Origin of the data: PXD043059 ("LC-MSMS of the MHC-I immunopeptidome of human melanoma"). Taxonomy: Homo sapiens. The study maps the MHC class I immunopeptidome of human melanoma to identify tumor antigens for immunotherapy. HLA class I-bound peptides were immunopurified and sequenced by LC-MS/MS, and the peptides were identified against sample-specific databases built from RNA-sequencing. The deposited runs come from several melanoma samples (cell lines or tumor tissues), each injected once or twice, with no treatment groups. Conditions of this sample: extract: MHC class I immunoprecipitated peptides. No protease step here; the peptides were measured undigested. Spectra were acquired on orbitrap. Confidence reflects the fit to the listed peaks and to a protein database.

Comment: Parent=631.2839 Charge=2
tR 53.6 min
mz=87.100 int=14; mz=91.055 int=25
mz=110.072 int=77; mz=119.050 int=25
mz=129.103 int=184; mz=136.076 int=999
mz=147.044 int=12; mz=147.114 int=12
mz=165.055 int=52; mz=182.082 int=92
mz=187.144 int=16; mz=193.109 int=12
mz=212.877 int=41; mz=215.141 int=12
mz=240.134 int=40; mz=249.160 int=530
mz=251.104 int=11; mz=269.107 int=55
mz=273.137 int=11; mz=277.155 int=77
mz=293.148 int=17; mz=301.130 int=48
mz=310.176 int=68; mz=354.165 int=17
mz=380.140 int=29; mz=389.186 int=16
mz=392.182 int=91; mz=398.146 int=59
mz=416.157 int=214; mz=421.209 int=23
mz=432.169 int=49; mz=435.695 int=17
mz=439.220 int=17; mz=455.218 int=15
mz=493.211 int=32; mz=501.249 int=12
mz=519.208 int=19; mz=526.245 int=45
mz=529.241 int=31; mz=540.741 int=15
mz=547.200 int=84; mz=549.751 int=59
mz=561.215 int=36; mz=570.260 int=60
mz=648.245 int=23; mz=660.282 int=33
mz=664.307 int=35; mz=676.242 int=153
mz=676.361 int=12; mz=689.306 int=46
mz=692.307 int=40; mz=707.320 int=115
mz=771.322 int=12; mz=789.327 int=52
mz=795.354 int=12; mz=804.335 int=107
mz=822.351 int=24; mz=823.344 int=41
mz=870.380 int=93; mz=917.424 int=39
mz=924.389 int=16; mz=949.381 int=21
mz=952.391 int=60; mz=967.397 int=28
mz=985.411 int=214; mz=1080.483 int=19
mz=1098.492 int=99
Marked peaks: 110.072 = immonium H | 136.076 = immonium Y | 182.082 = y1 | 249.160 = a2 | 269.107 = int HM | 273.137 = int YH-CO | 277.155 = b2 | 293.148 = y2-NH3 | 301.130 = int YH | 310.176 = y2 | 354.165 = y5++ | 389.186 = int MEK | 392.182 = b3 | 416.157 = int DYH | 421.209 = y3-H2O | 432.169 = int YHM | 435.695 = y6++ | 439.220 = y3 | 493.211 = y7++ | 526.245 = int HMEK | 529.241 = int LDYH | 540.741 = b8++ | 547.200 = int DYHM | 549.751 = y8++ | 561.215 = int YHME | 570.260 = y4 | 664.307 = a5 | 689.306 = y5-H2O | 692.307 = b5 | 707.320 = y5 | 795.354 = a6 | 823.344 = b6 | 870.380 = y6 | 924.389 = a7 | 952.391 = b7 | 967.397 = y7-H2O | 985.411 = y7 | 1080.483 = b8 | 1098.492 = y8
Best candidate: YLDYHMEKY (99%)
Elemental formula: C59H80N12O17S
Theoretical neutral mass: 1260.5485 Da
Backbone bonds with an ion: 8 of 8
From protein: Arsenite methyltransferase (AS3MT, Q9HBK9)
Organism: Homo sapiens
Neutral mass: 1260.553 Da
Residues whose order the peaks leave open: none